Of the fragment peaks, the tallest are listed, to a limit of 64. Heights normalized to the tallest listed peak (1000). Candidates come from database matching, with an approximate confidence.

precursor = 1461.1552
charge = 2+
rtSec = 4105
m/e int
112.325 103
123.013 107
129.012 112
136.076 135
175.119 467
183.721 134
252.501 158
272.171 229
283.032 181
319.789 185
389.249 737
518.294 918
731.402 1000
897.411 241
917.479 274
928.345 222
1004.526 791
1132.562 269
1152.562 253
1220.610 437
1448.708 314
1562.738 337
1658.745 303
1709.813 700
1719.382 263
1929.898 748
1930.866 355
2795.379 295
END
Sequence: MSDQNAASWGYFNTQSQSWNVETLR isolated at M+1 (probable)
Molecular formula: C126H182N36O43S | Calculated mass: 2919.2882 Da | Share of listed intensity explained: 65% | Bond coverage: 11 of 24 | From protein: Sedoheptulokinase (SHPK, Q9UHJ6) | Protein's organism: Homo sapiens | Residues the ladder does not order: M1-W9, G10-Y11, T14-S16, N20-V21, T23-L24
Fragment matches: 136.076 [imm Y] | 175.119 [y1] | 389.249 [y3] | 518.294 [y4] | 731.402 [y6] | 917.479 [y7] | 1004.526 [y8] | 1132.562 [y9] | 1448.708 [y12] | 1562.738 [y13] | 1709.813 [y14] | 1929.898 [y16]

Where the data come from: The sample was prepared from Homo sapiens. Note that fragmentation was by HCD.